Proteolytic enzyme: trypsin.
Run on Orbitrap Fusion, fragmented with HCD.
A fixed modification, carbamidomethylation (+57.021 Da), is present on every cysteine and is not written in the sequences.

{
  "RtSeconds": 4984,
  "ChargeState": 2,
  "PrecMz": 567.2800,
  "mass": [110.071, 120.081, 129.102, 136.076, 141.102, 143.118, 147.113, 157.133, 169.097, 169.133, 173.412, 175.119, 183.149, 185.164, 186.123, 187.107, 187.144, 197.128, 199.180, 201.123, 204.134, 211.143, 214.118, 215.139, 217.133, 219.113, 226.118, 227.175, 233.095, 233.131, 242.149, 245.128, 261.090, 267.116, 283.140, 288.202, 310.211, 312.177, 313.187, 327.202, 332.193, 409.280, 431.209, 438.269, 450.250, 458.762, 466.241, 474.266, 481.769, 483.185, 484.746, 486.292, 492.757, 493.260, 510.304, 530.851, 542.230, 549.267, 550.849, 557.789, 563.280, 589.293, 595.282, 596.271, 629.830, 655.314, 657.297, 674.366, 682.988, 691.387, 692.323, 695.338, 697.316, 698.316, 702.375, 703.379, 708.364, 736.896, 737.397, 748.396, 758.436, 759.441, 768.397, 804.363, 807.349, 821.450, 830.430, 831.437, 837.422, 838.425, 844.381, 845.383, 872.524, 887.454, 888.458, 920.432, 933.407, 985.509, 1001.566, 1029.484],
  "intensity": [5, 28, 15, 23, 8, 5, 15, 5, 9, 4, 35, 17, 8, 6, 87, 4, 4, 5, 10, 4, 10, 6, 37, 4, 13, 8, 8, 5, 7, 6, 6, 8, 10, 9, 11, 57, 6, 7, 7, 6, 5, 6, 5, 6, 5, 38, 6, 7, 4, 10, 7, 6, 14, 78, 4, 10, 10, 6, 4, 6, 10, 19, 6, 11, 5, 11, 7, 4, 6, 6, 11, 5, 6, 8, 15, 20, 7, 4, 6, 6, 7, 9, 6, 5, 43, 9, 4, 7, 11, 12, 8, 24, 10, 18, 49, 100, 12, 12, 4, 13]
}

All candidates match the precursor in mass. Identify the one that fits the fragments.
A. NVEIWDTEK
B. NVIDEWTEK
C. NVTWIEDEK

B fits best. Matching the b and y ions to the spectrum gives 3 for A, 7 for B and 3 for C.

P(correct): 99%
Annotated peaks: 129.102 = y1-H2O | 147.113 = y1 | 186.123 = a2 | 214.118 = b2 | 327.202 = b3 | 563.280 = y4 | 692.323 = y5 | 807.349 = y6 | 920.432 = y7